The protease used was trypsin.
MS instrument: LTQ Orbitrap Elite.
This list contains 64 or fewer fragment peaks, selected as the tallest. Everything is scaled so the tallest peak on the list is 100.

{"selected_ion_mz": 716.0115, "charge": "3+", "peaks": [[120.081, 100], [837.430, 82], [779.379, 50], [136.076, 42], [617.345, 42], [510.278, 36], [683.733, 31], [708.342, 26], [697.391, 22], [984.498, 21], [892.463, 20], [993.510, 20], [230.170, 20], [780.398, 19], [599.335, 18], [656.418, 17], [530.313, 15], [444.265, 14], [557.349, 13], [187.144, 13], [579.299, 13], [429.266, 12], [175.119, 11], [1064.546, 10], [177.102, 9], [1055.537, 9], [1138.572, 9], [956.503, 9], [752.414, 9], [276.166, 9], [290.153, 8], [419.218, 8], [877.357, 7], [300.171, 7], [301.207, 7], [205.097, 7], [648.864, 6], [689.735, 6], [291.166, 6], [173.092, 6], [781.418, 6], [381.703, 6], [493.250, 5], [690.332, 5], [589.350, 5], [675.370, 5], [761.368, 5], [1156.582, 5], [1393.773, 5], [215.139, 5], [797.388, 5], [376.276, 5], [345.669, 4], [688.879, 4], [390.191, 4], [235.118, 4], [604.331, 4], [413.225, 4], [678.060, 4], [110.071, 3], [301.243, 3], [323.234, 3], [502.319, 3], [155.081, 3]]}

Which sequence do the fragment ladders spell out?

The precursor has m/z 716.0115 and charge 3+, which gives a neutral mass of 2145.013 Da.

The y-ion series, read from the C-terminus, with a start of 19.018 (water plus a proton):
y1 175.119: +156.101 = R
y2 276.166: +101.047 = T
y3 413.225: +137.059 = H
y4 510.278: +97.053 = P
y 877.357: +367.079 = a gap, not read here
From the last y ion to the intact peptide (MH+): 1268.66 = a gap, not read here

b ladder, starting at 1.007 for a proton, read from the N-terminus:
b1 301.207: +300.200 = A with the terminal +229.16
b2 429.266: +128.059 = Q
b3 530.313: +101.047 = T
b4 617.345: +87.032 = S
b6 837.430: +220.085 = tentatively G + Y, order unknown
b7 984.498: +147.068 = F
b8 1055.537: +71.039 = A
b9 1156.582: +101.045 = T

Across the two ladders, b 1156.582 to the complement of y 877.357: 113.09 = L/I

Combined: (tmt)-AQTS{220.085}FATL{367.079}PHTR. These steps give only the mass of each gap. Each L may be isoleucine.

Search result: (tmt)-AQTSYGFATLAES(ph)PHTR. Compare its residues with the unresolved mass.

YG weighs 220.085, for the gap of 220.085.
AES(ph) weighs 367.078, for the gap of 367.079.
Calculated mass 2145.009 Da; observed 2145.013 Da.

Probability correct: 99%
Peak identities: 120.081 is imm F | 837.430 is b6 | 779.379 is y7-H3PO4 | 136.076 is imm Y | 617.345 is b4 | 510.278 is y4 | 708.342 is y6-H3PO4 | 984.498 is b7 | 892.463 is y8-H3PO4 | 993.510 is y9-H3PO4 | 230.170 is intact tag | 599.335 is b4-H2O | 530.313 is b3 | 187.144 is internal-TL-CO | 579.299 is y5-H3PO4 | 429.266 is b2 | 175.119 is y1 | 1064.546 is y10-H3PO4 | 177.102 is internal-GF-CO | 1055.537 is b8 | 1138.572 is b9-H2O | 956.503 is a7 | 276.166 is y2 | 290.153 is y5-H3PO4^2 | 877.357 is y7 | 301.207 is b1 | 205.097 is internal-GF | 173.092 is internal-AT | 493.250 is y4-NH3 | 589.350 is a4 | 1156.582 is b9 | 215.139 is internal-TL | 390.191 is y7-H3PO4^2 | 235.118 is internal-PH | 413.225 is y3 | 110.071 is imm H | 502.319 is a3 | 155.081 is internal-AT-H2O